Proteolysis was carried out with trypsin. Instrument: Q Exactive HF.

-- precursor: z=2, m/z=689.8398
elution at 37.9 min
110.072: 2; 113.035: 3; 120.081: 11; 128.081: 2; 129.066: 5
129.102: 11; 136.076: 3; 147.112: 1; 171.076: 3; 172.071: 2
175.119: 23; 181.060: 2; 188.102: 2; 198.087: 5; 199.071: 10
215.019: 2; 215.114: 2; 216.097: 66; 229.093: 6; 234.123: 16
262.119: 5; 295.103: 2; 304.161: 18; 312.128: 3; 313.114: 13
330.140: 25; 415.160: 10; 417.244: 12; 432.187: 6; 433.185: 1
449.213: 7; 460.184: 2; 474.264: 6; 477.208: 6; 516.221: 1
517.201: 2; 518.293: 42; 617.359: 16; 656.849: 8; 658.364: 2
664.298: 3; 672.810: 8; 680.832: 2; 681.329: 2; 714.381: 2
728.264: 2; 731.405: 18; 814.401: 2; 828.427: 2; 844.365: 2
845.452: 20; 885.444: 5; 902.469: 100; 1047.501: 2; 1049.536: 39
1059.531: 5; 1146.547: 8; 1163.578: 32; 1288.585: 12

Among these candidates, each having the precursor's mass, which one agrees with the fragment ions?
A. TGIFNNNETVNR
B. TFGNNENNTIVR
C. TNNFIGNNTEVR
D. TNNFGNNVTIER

TNNFGNNVTIER, option D. Matched b and y ions stand at 1 for A, 2 for B, 7 for C and 13 for D.

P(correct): 0.99
Marked peaks:
mz,ion
175.119,y1
304.161,y2
417.244,y3
518.293,y4
617.359,y5
731.405,y6
845.452,y7
902.469,y8
1049.536,y9
1163.578,y10
216.097,b2
330.140,b3
477.208,b4
714.381,y6-17
828.427,y7-17
885.444,y8-17
1146.547,y10-17
198.087,b2-18
199.071,b2-17
312.128,b3-18
313.114,b3-17
460.184,b4-17
516.221,b5-18
517.201,b5-17
844.365,b8-17
188.102,a2
449.213,a4
680.832,parent-18^2
681.329,parent-17^2
172.071,internal GN
229.093,internal NN
234.123,internal NF-28
262.119,internal NF
433.185,internal NNFG
120.081,Imm-F